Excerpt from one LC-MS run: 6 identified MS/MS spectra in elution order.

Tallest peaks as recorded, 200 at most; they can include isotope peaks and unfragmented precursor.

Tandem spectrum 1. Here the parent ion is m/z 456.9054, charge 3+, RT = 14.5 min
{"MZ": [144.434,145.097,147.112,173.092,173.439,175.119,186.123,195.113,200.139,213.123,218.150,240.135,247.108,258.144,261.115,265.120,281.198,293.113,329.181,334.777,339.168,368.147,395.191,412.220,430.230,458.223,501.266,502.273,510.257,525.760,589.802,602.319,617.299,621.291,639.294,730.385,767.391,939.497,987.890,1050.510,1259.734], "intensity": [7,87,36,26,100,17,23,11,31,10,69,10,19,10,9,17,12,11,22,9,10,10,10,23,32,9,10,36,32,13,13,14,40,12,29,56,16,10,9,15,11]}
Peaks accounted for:
- 147.112: y1 +K
- 218.150: y2 +A
- 510.257: y4 +YE
- 639.294: y5 +E
- 767.391: y6 +K
- 173.092: b2 +TA
- 430.230: b4 +KE
- 602.319: b6 +TA
- 200.139: y2-H2O
- 329.181: y3-H2O
- 621.291: y5-H2O
- 1050.510: y9-H2O
- 525.760: y9-H2O++
- 589.802: y10-H2O++
- 412.220: b4-H2O
- 145.097: a2
- 240.135: int. KE-H2O
- 258.144: int. KE
- 265.120: int. EY-CO
- 293.113: int. EY
Assignment: TAKETAKEYEAK, confident, 99%
Protein: Sporulation protein (CD630_27170, Q183F0); Location: 733-744; Neutral mass: 1367.694 Da

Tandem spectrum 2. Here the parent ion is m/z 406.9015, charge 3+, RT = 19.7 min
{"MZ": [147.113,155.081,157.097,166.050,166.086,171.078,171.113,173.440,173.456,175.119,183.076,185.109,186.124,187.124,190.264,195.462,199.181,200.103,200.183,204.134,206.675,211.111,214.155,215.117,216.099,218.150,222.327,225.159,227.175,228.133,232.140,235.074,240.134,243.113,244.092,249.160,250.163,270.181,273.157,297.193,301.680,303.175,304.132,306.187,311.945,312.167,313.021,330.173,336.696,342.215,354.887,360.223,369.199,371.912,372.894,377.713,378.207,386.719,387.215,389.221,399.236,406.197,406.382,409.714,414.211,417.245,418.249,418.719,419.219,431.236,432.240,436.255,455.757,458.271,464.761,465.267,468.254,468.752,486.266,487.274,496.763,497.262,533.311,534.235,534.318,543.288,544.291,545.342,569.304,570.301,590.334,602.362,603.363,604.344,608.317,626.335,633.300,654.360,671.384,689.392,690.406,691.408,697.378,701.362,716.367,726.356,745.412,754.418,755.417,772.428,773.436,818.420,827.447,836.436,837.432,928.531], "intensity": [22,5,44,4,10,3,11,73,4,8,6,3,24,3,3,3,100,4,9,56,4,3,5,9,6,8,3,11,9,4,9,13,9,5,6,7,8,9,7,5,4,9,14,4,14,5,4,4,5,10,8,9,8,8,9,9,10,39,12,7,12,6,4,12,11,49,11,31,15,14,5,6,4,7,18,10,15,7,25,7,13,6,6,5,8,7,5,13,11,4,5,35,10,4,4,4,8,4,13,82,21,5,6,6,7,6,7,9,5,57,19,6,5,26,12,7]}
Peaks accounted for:
- 147.113: y1 +K
- 204.134: y2 +G
- 360.223: y4 +GV
- 417.245: y5 +G
- 545.342: y6 +K
- 602.362: y7 +G
- 301.680: y7++
- 689.392: y8 +S
- 836.436: y9 +M(+15.99)
- 418.719: y9++
- 468.254: y10++ +V
- 496.763: y11++ +G
- 227.175: b2 +II
- 186.124: y2-H2O
- 342.215: y4-H2O
- 671.384: y8-H2O
- 772.428: y9-CH4SO
- 818.420: y9-H2O
- 386.719: y9-CH4SO++
- 409.714: y9-H2O++
- 436.255: y10-CH4SO++
- 464.761: y11-CH4SO++
- 199.181: a2
- 270.181: int. IGV
- 273.157: int. SGK
- 304.132: int. GVM(+15.99)
- 200.183: a2 iso1
- 418.249: y5 iso1
- 419.219: y9++ iso1
- 465.267: y11-CH4SO++ iso1
- 468.752: y10++ iso1
- 497.262: y11++ iso1
- 603.363: y7 iso1
- 773.436: y9-CH4SO iso1
- 837.432: y9 iso1
Assignment: IIGVM(+15.99)SGKGGVGK, confident, 99%
Protein: Iron-sulfur cluster carrier protein (CD630_17300, Q186T9); Location: 32-44; Neutral mass: 1217.683 Da

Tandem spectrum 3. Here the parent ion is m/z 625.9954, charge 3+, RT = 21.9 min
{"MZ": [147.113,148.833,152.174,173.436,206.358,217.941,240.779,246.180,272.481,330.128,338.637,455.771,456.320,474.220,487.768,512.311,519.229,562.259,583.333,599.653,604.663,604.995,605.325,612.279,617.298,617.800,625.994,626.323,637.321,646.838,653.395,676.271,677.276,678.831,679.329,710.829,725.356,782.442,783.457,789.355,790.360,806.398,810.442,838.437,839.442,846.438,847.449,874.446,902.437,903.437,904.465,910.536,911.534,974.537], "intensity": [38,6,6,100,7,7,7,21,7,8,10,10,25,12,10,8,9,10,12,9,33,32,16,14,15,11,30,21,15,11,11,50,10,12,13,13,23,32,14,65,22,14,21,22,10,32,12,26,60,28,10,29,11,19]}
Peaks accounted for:
- 147.113: y1 +K
- 246.180: y2 +V
- 456.320: y4 +PL
- 846.438: y7 +ENM(+15.99)
- 974.537: y8 +K
- 487.768: y8++
- 676.271: b5
- 338.637: b5++
- 789.355: b6 +L
- 902.437: b7 +I
- 637.321: b10++ +KEN
- 710.829: b11++ +M(+15.99)
- 653.395: y6-CH4SO
- 782.442: y7-CH4SO
- 910.536: y8-CH4SO
- 455.771: y8-CH4SO++
- 330.128: b5-NH3++
- 725.356: b6-CH4SO
- 838.437: b7-CH4SO
- 874.446: a7
- 604.663: parent-CH4SO+++
- 625.994: parent+++
- 604.995: parent-CH4SO+++ iso1
- 605.325: parent-CH4SO+++ iso2
- 677.276: b5 iso1
- 790.360: b6 iso1
- 839.442: b7-CH4SO iso1
- 903.437: b7 iso1
- 911.534: y8-CH4SO iso1
Assignment: M(+15.99)NREELIKENM(+15.99)PLVK, confident, 99%
Protein: RNA polymerase sigma-28factor for flagellar operon (fliA, Q18D09); Location: 1-15; Neutral mass: 1874.964 Da

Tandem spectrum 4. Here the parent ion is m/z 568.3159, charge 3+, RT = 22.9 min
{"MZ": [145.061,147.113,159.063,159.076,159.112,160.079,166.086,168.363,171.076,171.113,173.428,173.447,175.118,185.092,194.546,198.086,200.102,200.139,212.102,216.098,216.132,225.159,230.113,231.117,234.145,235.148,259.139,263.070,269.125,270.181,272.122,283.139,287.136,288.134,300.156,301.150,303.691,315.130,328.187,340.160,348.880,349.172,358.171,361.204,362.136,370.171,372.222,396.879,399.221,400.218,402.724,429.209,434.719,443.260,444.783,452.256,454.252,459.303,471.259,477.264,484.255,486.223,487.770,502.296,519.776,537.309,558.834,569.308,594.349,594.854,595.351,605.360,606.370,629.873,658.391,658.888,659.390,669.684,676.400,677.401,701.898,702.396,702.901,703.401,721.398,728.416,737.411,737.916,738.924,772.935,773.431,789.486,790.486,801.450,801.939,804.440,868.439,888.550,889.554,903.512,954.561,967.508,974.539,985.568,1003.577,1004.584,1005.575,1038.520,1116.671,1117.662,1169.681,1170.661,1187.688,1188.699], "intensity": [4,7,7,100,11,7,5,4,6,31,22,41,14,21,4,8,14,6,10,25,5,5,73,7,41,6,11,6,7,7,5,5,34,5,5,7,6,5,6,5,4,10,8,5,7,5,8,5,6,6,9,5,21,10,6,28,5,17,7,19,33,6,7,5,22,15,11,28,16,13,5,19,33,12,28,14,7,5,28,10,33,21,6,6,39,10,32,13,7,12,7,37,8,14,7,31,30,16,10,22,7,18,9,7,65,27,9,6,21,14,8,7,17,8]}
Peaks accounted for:
- 147.113: y1 +K
- 234.145: y2 +S
- 349.172: y3 +D
- 477.264: y4 +K
- 605.360: y5 +K
- 676.400: y6 +A
- 789.486: y7 +L
- 888.550: y8 +V
- 444.783: y8++
- 1003.577: y9 +D
- 502.296: y9++
- 1116.671: y10 +I
- 558.834: y10++
- 1187.688: y11 +A
- 594.349: y11++
- 629.873: y12++ +A
- 658.391: y13++ +G
- 701.898: y14++ +S
- 737.411: y15++ +A
- 772.935: y16++ +A
- 801.450: y17++ +G
- 159.076: b2 +TG
- 230.113: b3 +A
- 301.150: b4 +A
- 216.132: y2-H2O
- 166.086: y3-H2O++
- 985.568: y9-H2O
- 1169.681: y11-H2O
- 1170.661: y11-NH3
- 728.416: y15-H2O++
- 212.102: b3-H2O
- 283.139: b4-H2O
- 370.171: b5-H2O
- 145.061: int. SG
- 198.086: int. ASG-H2O
- 200.102: int. GAA
- 200.139: int. AK
- 216.098: int. ASG
- 287.136: int. GAAS
- 300.156: int. AID
- 328.187: int. IDV
- 372.222: int. KKD
- 399.221: int. AIDV
- 443.260: int. AKKD
- 160.079: b2 iso1
- 231.117: b3 iso1
- 235.148: y2 iso1
- 594.854: y11++ iso1
- 595.351: y11++ iso2
- 658.888: y13++ iso1
- 659.390: y13++ iso2
- 677.401: y6 iso1
- 702.396: y14++ iso1
- 702.901: y14++ iso2
- 703.401: y14++ iso3
- 737.916: y15++ iso1
- 773.431: y16++ iso1
- 790.486: y7 iso1
- 889.554: y8 iso1
- 1004.584: y9 iso1
- 1188.699: y11 iso1
Assignment: TGAASGAAIDVLAKKDSK, confident, 99%
Protein: Ornithine cyclodeaminase (CD630_05440, Q188Y6); Location: 111-128; Neutral mass: 1701.926 Da
Probably co-isolated: VAVM(+15.99)DFGVKR/2 at m/z 569.31, with b2 171.113, y1 175.118, b3 270.181, y4 459.303, y5 606.370, y6 721.398, y7 868.439, y8 967.508

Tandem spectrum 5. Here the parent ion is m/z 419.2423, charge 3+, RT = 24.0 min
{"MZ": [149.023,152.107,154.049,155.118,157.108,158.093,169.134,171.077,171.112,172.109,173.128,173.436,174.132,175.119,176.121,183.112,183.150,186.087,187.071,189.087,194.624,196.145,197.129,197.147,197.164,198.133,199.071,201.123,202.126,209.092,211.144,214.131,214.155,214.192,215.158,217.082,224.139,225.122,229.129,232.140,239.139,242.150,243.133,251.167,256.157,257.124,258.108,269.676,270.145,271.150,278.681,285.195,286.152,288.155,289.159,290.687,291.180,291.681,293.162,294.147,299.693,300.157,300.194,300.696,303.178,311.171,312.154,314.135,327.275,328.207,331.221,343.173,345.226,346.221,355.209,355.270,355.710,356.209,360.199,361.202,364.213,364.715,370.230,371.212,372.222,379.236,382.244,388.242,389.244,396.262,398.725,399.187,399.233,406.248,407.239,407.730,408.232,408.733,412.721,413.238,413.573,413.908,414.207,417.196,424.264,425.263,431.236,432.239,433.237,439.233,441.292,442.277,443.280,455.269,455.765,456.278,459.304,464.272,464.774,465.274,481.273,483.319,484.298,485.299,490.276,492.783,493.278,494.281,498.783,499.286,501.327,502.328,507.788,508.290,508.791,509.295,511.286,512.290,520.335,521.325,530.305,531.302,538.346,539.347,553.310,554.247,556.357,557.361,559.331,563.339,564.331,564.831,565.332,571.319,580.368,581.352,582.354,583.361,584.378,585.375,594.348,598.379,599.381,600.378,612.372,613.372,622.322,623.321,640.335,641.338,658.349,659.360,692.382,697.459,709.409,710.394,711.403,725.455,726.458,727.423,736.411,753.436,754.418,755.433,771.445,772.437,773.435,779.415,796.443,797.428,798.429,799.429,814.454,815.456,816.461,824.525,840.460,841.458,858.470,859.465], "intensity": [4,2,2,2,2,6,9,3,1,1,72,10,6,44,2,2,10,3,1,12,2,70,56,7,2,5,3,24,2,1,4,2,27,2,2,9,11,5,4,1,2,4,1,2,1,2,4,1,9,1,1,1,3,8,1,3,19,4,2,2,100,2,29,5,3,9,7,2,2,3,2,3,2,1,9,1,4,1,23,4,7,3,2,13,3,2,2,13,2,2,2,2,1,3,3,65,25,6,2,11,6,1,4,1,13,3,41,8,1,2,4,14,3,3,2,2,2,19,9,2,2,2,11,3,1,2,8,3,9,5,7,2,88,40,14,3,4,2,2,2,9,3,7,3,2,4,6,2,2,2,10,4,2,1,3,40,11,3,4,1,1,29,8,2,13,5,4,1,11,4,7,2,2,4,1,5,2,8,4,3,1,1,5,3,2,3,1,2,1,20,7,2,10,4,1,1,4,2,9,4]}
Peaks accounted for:
- 175.119: y1 +R
- 331.221: y2 +R
- 388.242: y3 +G
- 194.624: y3++
- 501.327: y4 +I
- 251.167: y4++
- 598.379: y5 +P
- 299.693: y5++
- 727.423: y6 +E
- 364.213: y6++
- 814.454: y7 +S
- 407.730: y7++
- 464.272: y8++ +L
- 507.788: y9++ +S
- 564.331: y10++ +I
- 242.150: b2 +QI
- 157.108: y1-H2O
- 158.093: y1-NH3
- 370.230: y3-H2O
- 371.212: y3-NH3
- 484.298: y4-NH3
- 581.352: y5-NH3
- 291.180: y5-NH3++
- 709.409: y6-H2O
- 710.394: y6-NH3
- 355.209: y6-H2O++
- 796.443: y7-H2O
- 797.428: y7-NH3
- 398.725: y7-H2O++
- 455.269: y8-H2O++
- 498.783: y9-H2O++
- 224.139: b2-H2O
- 225.122: b2-NH3
- 311.171: b3-H2O
- 312.154: b3-NH3
- 511.286: b5-H2O
- 640.335: b6-H2O
- 214.155: a2
- 413.238: parent-H2O+++
- 171.112: int. IG
- 173.128: int. IS-CO
- 183.112: int. IS-H2O
- 183.150: int. PI-CO
- 189.087: int. SE-CO
- 199.071: int. SE-H2O
- 201.123: int. IS
- 211.144: int. PI
- 214.131: int. GR
- 217.082: int. SE
- 270.145: int. SLS-H2O
- 288.155: int. SLS
- 314.135: int. SEP
- 417.196: int. SLSE
- 424.264: int. PIGR
- 174.132: int. IS-CO iso1
- 176.121: y1 iso1
- 202.126: int. IS iso1
- 215.158: a2 iso1
- 271.150: int. SLS-H2O iso1
- 289.159: int. SLS iso1
- 291.681: y5-NH3++ iso1
- 300.194: y5++ iso1
- 300.696: y5++ iso2
- 355.710: y6-H2O++ iso1
- 356.209: y6-H2O++ iso2
- 364.715: y6++ iso1
- 389.244: y3 iso1
- 408.232: y7++ iso1
- 408.733: y7++ iso2
- 413.573: parent-H2O+++ iso1
- 413.908: parent-H2O+++ iso2
- 425.263: int. PIGR iso1
- 464.774: y8++ iso1
- 465.274: y8++ iso2
- 485.299: y4-NH3 iso1
- 499.286: y9-H2O++ iso1
- 502.328: y4 iso1
- 508.290: y9++ iso1
- 508.791: y9++ iso2
- 509.295: y9++ iso3
- 512.290: b5-H2O iso1
- 564.831: y10++ iso1
- 565.332: y10++ iso2
- 582.354: y5-NH3 iso1
- 583.361: y5-NH3 iso2
- 599.381: y5 iso1
- 641.338: b6-H2O iso1
- 711.403: y6-NH3 iso1
- 798.429: y7-NH3 iso1
- 799.429: y7-NH3 iso2
- 815.456: y7 iso1
- 816.461: y7 iso2
Assignment: QISLSEPIGRR, confident, 99%
Protein: Transcriptional regulator, SorC family (cggR, Q181U1); Location: 28-38; Neutral mass: 1254.705 Da
Probably co-isolated: KIIAGELVAGGAR/3 at m/z 418.92, with y3 303.178, b3 355.270, y4 360.199, y5 431.236, y6 530.305, b6 612.372, b7 725.455, b8 824.525

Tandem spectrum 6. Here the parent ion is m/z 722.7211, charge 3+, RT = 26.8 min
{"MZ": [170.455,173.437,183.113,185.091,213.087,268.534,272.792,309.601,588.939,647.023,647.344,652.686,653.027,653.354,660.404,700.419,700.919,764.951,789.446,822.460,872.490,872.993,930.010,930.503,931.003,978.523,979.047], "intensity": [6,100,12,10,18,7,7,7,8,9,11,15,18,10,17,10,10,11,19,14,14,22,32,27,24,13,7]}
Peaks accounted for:
- 660.404: y6
- 789.446: y7 +E
- 700.419: y12++
- 764.951: y13++ +E
- 872.490: y15++ +TN
- 930.010: y16++ +D
- 978.523: y17++ +P
- 652.686: y17+++
- 183.113: a2
- 700.919: y12++ iso1
- 872.993: y15++ iso1
- 930.503: y16++ iso1
- 931.003: y16++ iso2
Assignment: (-17.03)-QVPDTNEVRINKETGTLIR, probable, 90%
Protein: Electron transfer flavoprotein small subunit (etfB1, Q188I4); Location: 9-27; Neutral mass: 2165.141 Da

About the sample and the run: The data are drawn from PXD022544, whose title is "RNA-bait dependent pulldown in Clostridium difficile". Sample source (organism): Clostridioides difficile 630. Sample conditions: strain: 630; material: cell lysate; extract: RNA-bait pull-down eluate (streptavidin beads). Cleavage enzyme: trypsin. The mass spectrometer used was Orbitrap Fusion, with HCD as the fragmentation method.